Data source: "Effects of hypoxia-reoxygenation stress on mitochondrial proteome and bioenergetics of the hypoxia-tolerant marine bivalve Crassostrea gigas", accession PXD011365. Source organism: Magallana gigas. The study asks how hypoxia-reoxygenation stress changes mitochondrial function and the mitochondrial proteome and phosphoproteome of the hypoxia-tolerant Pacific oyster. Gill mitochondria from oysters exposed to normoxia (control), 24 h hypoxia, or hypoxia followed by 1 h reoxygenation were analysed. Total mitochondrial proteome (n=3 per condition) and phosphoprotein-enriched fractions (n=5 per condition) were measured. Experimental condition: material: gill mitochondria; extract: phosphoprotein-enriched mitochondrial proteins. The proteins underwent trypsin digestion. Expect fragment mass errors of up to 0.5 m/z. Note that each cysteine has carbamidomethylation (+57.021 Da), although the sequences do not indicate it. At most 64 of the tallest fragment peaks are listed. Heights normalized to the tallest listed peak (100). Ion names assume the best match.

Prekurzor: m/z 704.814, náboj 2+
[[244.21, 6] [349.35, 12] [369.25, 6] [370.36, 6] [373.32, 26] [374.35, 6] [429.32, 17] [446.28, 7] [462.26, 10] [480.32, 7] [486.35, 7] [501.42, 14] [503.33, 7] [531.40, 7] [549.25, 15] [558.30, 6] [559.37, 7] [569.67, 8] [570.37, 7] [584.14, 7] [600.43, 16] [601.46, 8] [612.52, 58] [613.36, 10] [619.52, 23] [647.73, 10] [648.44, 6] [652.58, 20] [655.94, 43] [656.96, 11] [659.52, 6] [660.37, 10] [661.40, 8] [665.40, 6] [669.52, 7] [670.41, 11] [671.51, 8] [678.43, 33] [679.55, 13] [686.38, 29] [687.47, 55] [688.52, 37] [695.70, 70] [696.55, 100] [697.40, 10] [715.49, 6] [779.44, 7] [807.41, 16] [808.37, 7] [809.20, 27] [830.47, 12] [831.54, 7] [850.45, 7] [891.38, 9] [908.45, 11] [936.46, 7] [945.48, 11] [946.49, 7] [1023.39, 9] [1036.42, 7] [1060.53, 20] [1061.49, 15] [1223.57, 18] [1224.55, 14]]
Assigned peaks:
* 373.32 = y3 +PEK
* 501.42 = y4 +K
* 600.43 = y5 +V
* 715.49 = y6 +D
* 830.47 = y7 +D
* 945.48 = y8 +D
* 1060.53 = y9 +D
* 1223.57 = y10 +Y
* 612.52 = y10²⁺
* 809.20 = b7
* 908.45 = b8 +V
* 1036.42 = b9 +K
* 446.28 = b4-H2O
* 891.38 = b8-NH3
* 349.35 = y6-H2O²⁺ or b3
* 695.70 = precursor-H2O²⁺
* 374.35 = y3 isotope
* 601.46 = y5 isotope
* 831.54 = y7 isotope
* 946.49 = y8 isotope
* 1061.49 = y9 isotope
* 1224.55 = y10 isotope
Match: NAYDDDDVKPEK
Estimated confidence: very high, 99%
Other candidates: none close
PTMs: none; Residues the ladder does not order: N1-A2, P10-K12